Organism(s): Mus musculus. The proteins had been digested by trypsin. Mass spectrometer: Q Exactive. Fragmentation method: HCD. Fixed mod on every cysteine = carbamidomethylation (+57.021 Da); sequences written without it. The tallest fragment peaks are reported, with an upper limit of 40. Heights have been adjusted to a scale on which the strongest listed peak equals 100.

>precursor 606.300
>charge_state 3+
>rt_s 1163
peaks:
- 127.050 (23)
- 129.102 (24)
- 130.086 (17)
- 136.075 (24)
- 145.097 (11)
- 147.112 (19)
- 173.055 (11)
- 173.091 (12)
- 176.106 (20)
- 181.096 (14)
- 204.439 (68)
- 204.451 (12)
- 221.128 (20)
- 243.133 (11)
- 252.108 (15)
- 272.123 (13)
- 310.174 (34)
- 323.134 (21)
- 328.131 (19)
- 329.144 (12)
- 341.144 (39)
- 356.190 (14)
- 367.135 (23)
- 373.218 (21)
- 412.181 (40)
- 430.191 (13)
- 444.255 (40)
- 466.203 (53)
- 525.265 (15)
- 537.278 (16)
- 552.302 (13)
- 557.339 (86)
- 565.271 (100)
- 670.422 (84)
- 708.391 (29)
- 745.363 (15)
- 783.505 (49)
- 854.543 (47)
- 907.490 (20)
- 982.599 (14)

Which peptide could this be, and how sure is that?
1) HNDVVPTM(+15.99)AQGVLEYK 95%

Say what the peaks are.
565.271 [b5]; 466.203 [b4]; 310.174 [y2]; 708.391 [y6]; 129.102 [y1-H2O]; 136.075 [Y immonium]; 367.135 [b3]; 907.490 [y8]; 147.112 [y1]; 130.086 [y1-NH3]; 537.278 [a5]; 252.108 [b2]; 745.363 [b7-H2O]; 356.190 [internal-AQGV]; 552.302 [y4]; 329.144 [internal-NDV]
Likely interfering peptide: ETQALILAPTR (2+), giving 373.218 [y3]; 430.191 [b4]; 444.255 [y4]; 557.339 [y5]; 670.422 [y6]; 783.505 [y7]; 854.543 [y8]; 982.599 [y9]